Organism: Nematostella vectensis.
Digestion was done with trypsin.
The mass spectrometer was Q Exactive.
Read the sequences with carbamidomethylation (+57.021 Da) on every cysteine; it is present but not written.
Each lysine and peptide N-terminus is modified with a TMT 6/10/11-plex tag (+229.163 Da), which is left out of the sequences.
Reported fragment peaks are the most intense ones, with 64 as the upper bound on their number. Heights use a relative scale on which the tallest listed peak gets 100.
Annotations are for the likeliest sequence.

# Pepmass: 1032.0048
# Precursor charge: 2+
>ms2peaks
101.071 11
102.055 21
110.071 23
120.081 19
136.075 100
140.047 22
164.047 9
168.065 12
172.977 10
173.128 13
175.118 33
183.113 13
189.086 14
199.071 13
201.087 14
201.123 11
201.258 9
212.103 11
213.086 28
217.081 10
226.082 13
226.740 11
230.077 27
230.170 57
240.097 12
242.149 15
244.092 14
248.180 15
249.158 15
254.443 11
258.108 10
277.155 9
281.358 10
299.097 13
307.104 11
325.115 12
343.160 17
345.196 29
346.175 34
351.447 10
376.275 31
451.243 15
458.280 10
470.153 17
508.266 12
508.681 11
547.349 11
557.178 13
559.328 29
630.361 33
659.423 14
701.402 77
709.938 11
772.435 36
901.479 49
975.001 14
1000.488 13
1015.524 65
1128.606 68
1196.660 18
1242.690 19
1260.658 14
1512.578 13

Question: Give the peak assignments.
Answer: imm Q (101.071) | y1-18 (102.055) | tag ion (230.170) | AAAE internal (343.160) | b1 (345.196) | b2 (458.280) | b3 (559.328) | b4 (630.361) | b5 (701.402) | b6 (772.435) | b7 (901.479) | b8 (1015.524) | b9 (1128.606)

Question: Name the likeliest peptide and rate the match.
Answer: DLTAAAENLLQENDSET - 99%

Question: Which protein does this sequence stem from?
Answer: Small ribosomal subunit protein mS26 (NEMVEDRAFT_v1g238498, A7RID0), residues 272 to 288.